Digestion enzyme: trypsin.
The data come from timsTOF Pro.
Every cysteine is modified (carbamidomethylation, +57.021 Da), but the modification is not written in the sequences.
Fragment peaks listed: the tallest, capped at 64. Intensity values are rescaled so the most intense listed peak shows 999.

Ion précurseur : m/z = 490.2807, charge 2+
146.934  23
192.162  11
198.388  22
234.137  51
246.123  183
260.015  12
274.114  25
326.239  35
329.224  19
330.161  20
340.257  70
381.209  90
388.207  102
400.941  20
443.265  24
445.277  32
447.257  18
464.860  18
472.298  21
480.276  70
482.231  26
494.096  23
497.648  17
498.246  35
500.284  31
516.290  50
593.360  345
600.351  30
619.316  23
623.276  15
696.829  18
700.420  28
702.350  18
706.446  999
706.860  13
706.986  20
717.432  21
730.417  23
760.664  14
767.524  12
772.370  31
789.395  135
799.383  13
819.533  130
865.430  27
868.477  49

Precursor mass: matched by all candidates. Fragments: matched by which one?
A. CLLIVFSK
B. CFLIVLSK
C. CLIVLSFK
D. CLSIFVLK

The answer is A, CLLIVFSK. Matched ions (b and y): 6 for A, 1 for B, 4 for C and 2 for D.

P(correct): 99%
Fragment assignments: 381.209 = y3+, 480.276 = y4+, 593.360 = y5+, 706.446 = y6+, 819.533 = y7+, 500.284 = b4+, 246.123 = a2+, 326.239 = LIV internal, 340.257 = LLI internal, 447.257 = IVFS internal